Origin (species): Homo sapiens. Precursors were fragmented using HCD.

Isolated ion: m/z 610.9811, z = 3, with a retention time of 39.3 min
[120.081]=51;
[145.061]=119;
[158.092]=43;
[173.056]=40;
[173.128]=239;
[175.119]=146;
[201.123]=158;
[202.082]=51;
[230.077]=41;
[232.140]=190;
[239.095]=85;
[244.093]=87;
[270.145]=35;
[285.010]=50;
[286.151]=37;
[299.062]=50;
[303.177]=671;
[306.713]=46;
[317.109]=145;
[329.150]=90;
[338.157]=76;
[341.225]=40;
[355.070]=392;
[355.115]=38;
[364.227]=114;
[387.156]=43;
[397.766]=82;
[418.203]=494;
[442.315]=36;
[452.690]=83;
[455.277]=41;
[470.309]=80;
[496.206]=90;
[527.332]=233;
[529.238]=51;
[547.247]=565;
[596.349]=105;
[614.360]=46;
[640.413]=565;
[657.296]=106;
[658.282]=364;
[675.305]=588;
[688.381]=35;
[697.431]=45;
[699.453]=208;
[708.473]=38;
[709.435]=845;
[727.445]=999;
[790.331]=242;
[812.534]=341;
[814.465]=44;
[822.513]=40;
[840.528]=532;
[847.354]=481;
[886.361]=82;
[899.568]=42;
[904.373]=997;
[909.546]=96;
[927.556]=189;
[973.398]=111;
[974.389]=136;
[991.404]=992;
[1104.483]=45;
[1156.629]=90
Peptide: LRSLGLSLSGGDQEDAGR, very high, 99%
Mods: none | Precursor error: -0.9 ppm | Cleavages seen: 14 of 17 | Source protein: N-acetyl-D-glucosamine kinase (NAGK, Q9UJ70) | Location: 68-85 | Observed mass: 1829.921 Da
Fragment annotation: 727.445 b7 | 904.373 y9 | 991.404 y10 | 709.435 b7-H2O | 303.177 y3 | 675.305 y6 | 547.247 y5 | 640.413 b6 | 840.528 b8 | 418.203 y4 | 847.354 y8 | 658.282 y6-NH3 | 812.534 a8 | 790.331 y7 | 173.128 internal-SL-CO | 527.332 b5 | 699.453 a7 | 232.140 y2 | 927.556 b9 | 201.123 internal-SL | 175.119 y1 | 317.109 internal-SGGD | 145.061 internal-SG | 364.227 b7++ | 973.398 y10-H2O | 657.296 y6-H2O | 909.546 b9-H2O | 496.206 y10++ | 1156.629 b12 | 329.150 y6-H2O++ | 244.093 internal-DQ | 452.690 y9++ | 886.361 y9-H2O | 470.309 b4 | 338.157 y6++ | 202.082 internal-SGG | 529.238 y5-H2O | 1104.483 y11 | 387.156 y7-NH3++ | 158.092 y1-NH3 | 899.568 a9 | 230.077 internal-GGD | 455.277 b9-H2O++ | 822.513 b8-H2O | 173.056 internal-GD | 286.151 y3-NH3 | 442.315 a4